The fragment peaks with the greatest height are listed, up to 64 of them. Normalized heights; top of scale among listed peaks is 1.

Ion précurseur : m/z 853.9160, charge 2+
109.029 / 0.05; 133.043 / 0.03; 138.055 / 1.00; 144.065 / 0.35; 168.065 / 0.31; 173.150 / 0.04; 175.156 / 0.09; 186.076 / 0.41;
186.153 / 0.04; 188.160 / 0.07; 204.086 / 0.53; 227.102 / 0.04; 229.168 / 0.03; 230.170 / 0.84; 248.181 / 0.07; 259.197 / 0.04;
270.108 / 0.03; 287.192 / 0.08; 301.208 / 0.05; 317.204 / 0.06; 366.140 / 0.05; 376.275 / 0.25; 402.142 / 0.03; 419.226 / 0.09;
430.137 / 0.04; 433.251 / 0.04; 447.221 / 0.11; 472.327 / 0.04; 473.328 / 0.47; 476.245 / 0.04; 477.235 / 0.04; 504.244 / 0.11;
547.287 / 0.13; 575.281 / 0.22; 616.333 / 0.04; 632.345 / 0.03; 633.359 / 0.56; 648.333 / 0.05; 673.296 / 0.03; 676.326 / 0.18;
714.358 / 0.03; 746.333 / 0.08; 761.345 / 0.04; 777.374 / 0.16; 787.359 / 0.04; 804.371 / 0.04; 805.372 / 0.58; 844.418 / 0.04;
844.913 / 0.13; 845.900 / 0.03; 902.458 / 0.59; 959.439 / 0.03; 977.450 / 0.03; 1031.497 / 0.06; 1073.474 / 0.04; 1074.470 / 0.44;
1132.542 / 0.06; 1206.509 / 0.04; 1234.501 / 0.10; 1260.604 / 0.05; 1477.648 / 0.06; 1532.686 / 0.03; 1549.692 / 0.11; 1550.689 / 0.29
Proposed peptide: [+229.1629]-GC[+57.0215]GATEPGDC[+57.0215]PK[+229.1629]
Probability correct: 99%
Alternatives: nothing close
Molecular formula: C64[13C]8H117N17[15N]2O24S2 | Calculated monoisotopic mass: 1705.8169 Da | Precursor error: +0.3 ppm | Backbone bonds with an ion: 10 of 11 | Protein: Fc gamma binding protein (FCGBP, A0A3Q2I7S8) | Protein positions: 742-753 | Neutral mass: 1705.817 Da | Order not fixed by the main ion series: P7-G8
Peak annotations: 133.04 -> immonium C(cam), 227.10 -> int(EP), 230.17 -> intact tag, 259.20 -> a1, 270.11 -> int(PGD), 287.19 -> b1, 376.28 -> y1, 419.23 -> a2, 430.14 -> int(PGDC[+57.0215]), 447.22 -> b2, 473.33 -> y2, 476.25 -> a3, 504.24 -> b3, 547.29 -> a4, 575.28 -> b4, 616.33 -> y3-NH3, 633.36 -> y3, 648.33 -> a5, 676.33 -> b5, 777.37 -> a6, 787.36 -> b6-H2O, 805.37 -> b6, 844.91 -> precursor-H2O^2, 902.46 -> y6, 959.44 -> b8, 1031.50 -> y7, 1074.47 -> b9, 1132.54 -> y8, 1206.51 -> a10, 1234.50 -> b10, 1260.60 -> y10

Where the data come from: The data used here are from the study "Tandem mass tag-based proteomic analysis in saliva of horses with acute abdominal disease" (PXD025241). The sample under study is from Equus caballus. Sample conditions: material: saliva; mixed conditions: acute abdominal disease and healthy horses with pooled internal standard. Protein digestion was performed with trypsin. MS used: Q Exactive Plus.